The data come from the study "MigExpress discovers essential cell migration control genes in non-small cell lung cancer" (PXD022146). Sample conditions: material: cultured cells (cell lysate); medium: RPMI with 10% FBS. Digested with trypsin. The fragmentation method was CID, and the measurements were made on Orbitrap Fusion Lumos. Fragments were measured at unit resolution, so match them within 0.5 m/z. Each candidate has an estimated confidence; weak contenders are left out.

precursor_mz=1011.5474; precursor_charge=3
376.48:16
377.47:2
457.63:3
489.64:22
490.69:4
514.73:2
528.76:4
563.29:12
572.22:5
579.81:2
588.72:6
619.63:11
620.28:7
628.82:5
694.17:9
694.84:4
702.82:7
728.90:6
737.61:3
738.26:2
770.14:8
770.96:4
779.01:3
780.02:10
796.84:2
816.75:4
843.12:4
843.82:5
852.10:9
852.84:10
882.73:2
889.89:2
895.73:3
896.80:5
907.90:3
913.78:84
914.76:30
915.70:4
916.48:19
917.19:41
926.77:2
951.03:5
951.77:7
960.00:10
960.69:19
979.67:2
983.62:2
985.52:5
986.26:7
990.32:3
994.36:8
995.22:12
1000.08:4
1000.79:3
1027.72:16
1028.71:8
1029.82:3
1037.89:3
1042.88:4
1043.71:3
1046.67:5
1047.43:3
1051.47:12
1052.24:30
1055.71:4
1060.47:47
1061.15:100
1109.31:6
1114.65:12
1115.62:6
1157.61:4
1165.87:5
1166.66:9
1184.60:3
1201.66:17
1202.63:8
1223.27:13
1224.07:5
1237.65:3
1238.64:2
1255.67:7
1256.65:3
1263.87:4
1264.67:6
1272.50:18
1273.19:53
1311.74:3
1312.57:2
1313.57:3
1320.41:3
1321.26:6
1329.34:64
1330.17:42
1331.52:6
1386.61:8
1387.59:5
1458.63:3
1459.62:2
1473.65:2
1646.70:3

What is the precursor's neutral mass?
The expression (m/z − 1.00728) × 3 evaluates to 3031.620 Da.

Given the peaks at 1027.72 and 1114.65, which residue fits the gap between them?
The distance between the peaks is 86.93, which fits the residue mass of serine (S), 87.03.

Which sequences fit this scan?
[TMT6plex]-LVHSLFESIMSTQESSNPNNVLK[TMT6plex]
P(correct): 99%
Could also be: nothing close

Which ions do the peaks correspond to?
y1 376.48; y2 489.64; y5 816.75; y6 913.78; y7 1027.72; y8 1114.65; y9 1201.66; b6 926.77; b7 1055.71; b10^2 694.17; b11^2 737.61; b13^2 852.10; b14^2 916.48; b15^2 960.00; b17^2 1060.47; b18^2 1109.31; b20^2 1223.27; b22^2 1329.34; y6-H2O 895.73; b9-H2O^2 619.63; y1+i 377.47; y2+i 490.69; y6+i 914.76; y7+i 1028.71; y8+i 1115.62; y9+i 1202.63

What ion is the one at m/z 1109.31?
What appears at m/z 1109.31 is b18^2, namely the first 18 residues (LVHSLFESIMSTQESSNP), charge 2+.

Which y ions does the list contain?
y1, y2, y5, y6, y7, y8 and y9.

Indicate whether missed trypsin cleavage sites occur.
Zero missed sites.

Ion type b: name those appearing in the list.
b6, b7, b10, b11, b13, b14, b15, b17, b18, b20 and b22.